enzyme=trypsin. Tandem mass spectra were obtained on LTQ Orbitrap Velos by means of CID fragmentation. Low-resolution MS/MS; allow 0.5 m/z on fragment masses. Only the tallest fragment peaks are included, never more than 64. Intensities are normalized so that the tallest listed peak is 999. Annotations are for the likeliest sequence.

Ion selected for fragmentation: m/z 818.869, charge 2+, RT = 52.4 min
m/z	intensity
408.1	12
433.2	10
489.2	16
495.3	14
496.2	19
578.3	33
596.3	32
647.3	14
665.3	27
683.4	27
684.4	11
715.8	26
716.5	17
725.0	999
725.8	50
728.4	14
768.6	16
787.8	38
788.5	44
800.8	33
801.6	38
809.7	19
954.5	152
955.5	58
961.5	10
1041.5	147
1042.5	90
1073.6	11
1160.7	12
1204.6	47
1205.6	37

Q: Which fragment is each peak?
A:
| m/z | ion |
|---|---|
| 496.2 | y4 |
| 728.4 | y6 +TM |
| 954.5 | y8 +PE |
| 1041.5 | y9 +S |
| 1204.6 | y10 +Y |
| 725.0 | y12++ +PF |
| 433.2 | b4 |
| 596.3 | b5 +Y |
| 683.4 | b6 +S |
| 715.8 | y12-H2O++ |
| 578.3 | b5-H2O |
| 665.3 | b6-H2O |
| 684.4 | b6 isotope |
| 955.5 | y8 isotope |
| 1042.5 | y9 isotope |
| 1205.6 | y10 isotope |

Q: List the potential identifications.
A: TSPFYSPETMSSFR
Chance of being right: 0.99
Also possible: nothing close

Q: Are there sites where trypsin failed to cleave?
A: None were missed.

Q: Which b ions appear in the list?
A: b4, b5 and b6.

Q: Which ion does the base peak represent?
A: m/z 725.0 is due to y12++, that is, the last 12 residues (PFYSPETMSSFR), charge 2+.

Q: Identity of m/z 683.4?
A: Ion: b6. m/z: 683.4. Corresponds to the first 6 residues (TSPFYS), charge 1+.